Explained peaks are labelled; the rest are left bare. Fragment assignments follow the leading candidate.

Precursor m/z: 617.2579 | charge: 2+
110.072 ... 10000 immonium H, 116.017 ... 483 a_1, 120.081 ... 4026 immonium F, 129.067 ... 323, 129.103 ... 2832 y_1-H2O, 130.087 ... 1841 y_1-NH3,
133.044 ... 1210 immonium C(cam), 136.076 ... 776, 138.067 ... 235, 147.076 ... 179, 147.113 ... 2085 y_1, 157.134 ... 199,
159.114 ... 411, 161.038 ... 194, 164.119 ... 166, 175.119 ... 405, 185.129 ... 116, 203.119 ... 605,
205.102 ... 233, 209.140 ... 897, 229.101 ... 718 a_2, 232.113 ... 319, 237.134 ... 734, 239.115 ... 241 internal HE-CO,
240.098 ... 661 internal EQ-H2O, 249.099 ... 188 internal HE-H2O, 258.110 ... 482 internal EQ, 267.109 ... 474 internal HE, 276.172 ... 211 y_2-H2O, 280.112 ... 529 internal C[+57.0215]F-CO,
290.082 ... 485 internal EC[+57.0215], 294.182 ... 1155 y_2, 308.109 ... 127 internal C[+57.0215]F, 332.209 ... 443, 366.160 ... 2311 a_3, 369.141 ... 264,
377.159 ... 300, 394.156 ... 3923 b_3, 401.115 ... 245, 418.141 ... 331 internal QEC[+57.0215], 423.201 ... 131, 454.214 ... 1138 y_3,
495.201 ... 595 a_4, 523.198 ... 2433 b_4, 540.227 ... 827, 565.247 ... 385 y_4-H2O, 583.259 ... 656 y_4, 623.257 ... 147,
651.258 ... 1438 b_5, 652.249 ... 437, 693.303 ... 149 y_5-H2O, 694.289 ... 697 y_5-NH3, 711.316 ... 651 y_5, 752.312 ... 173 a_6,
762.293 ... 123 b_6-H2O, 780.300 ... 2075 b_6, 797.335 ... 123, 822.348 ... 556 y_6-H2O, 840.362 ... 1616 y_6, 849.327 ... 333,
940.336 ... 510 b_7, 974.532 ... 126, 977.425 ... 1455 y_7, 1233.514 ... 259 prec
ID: C[+39.9949]LHEQEC[+57.0215]FK 0.75

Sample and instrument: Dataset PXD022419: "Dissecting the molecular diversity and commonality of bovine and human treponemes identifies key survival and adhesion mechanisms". Experimental condition: organism: Treponema sp. T19; material: cell pellet. Cleaved with trypsin. Analysis was carried out on Q Exactive.